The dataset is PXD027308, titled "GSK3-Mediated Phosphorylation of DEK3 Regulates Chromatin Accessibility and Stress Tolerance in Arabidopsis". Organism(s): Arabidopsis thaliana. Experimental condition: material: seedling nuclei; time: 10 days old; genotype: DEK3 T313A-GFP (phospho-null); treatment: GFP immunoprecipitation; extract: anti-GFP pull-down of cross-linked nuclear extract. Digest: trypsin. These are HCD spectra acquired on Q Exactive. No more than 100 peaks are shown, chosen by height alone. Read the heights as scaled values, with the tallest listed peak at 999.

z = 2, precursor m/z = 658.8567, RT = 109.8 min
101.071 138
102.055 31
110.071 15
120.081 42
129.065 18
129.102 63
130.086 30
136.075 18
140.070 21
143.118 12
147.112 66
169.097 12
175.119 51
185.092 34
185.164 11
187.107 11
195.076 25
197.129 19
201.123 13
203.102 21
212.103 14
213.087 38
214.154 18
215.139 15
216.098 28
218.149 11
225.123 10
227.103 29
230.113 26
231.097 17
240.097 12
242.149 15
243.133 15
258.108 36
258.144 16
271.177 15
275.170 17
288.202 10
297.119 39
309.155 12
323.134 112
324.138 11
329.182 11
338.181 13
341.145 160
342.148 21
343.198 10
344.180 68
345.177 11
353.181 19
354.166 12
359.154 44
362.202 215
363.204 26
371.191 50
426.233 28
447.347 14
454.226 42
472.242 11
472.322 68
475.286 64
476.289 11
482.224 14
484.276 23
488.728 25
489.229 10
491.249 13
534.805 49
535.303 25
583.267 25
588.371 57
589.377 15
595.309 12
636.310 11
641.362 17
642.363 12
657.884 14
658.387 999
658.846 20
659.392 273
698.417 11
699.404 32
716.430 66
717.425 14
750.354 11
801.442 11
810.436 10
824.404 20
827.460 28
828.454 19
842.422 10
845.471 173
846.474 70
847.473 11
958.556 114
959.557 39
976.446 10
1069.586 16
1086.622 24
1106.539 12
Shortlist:
1. ETQIEQLISQK | 99%
PTMs: none
Chemical formula: C56H97N15O21
Precursor error: +0.4 ppm
Share of listed intensity explained: 49%
Bonds covered: 9 of 10
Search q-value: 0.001
Measured neutral mass: 1315.699 Da
Order not fixed by the main ion series: E1-T2
Peak identities:
* 101.071 = immonium Q
* 102.055 = a1
* 129.102 = y1-H2O
* 130.086 = y1-NH3
* 147.112 = y1
* 201.123 = int IS
* 203.102 = a2
* 212.103 = int TQ-H2O
* 213.087 = b2-H2O
* 214.154 = int QI-CO
* 215.139 = int IE-CO
* 216.098 = int SQ
* 225.123 = int IE-H2O
* 230.113 = int TQ
* 231.097 = b2
* 240.097 = int EQ-H2O
* 242.149 = int QI
* 243.133 = int IE
* 258.108 = int EQ
* 258.144 = y2-NH3
* 275.170 = y2
* 329.182 = int ISQ
* 341.145 = b3-H2O
* 342.148 = b3-H2O M+1
* 343.198 = int TQI
* 345.177 = y3-NH3
* 353.181 = int QIE-H2O
* 359.154 = b3
* 362.202 = y3
* 363.204 = y3 M+1
* 371.191 = int QIE
* 454.226 = b4-H2O
* 472.242 = b4
* 475.286 = y4
* 476.289 = y4 M+1
* 484.276 = int IEQL
* 534.805 = y9-H2O^2
* 535.303 = y9-H2O^2 M+1
* 583.267 = b5-H2O
* 588.371 = y5
* 589.377 = y5 M+1
* 698.417 = y6-H2O
* 699.404 = y6-NH3
* 716.430 = y6
* 824.404 = b7-H2O
* 827.460 = y7-H2O
* 842.422 = b7
* 845.471 = y7
* 846.474 = y7 M+1
* 847.473 = y7 M+2
* 958.556 = y8
* 959.557 = y8 M+1
* 1069.586 = y9-NH3
* 1086.622 = y9